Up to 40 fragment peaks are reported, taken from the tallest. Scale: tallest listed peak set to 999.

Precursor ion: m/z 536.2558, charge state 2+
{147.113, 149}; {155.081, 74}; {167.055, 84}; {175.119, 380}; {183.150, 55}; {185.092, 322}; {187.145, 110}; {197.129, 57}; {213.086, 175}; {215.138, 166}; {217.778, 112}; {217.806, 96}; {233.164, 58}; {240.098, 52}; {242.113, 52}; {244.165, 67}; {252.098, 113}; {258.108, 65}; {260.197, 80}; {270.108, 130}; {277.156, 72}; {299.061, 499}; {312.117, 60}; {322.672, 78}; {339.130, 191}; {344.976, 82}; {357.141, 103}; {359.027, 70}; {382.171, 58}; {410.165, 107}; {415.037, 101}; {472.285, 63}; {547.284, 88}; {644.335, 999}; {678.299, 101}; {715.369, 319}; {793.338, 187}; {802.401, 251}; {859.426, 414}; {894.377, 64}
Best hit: DPGSAPSLGDR, high
Elemental formula: C43H70N14O18 | Calculated monoisotopic mass: 1070.4993 Da | Error: -2.1 ppm | Explained intensity: 60% | Backbone bonds with an ion: 6 of 10 | Organism: Homo sapiens | Measured neutral mass: 1070.497 Da | Stretches of unproven order: D1-P2, S7-D10
Fragment matches: 155.08 internal PG, 175.12 y1, 185.09 a2, 213.09 b2, 242.11 a3, 252.10 b3-H2O, 270.11 b3, 322.67 y6++, 339.13 b4-H2O, 357.14 b4, 410.17 b5-H2O, 547.28 y5, 644.34 y6, 715.37 y7, 802.40 y8, 859.43 y9

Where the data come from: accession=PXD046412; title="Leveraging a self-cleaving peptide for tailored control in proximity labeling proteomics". organism=Homo sapiens. Experimental condition: material: cells; extract: streptavidin pull-down of biotinylated proteins. Proteolysis was carried out with trypsin. Measurements were performed with Q Exactive HF as the instrument. Fragments with a clear isotope pattern were recalculated as singly charged ions.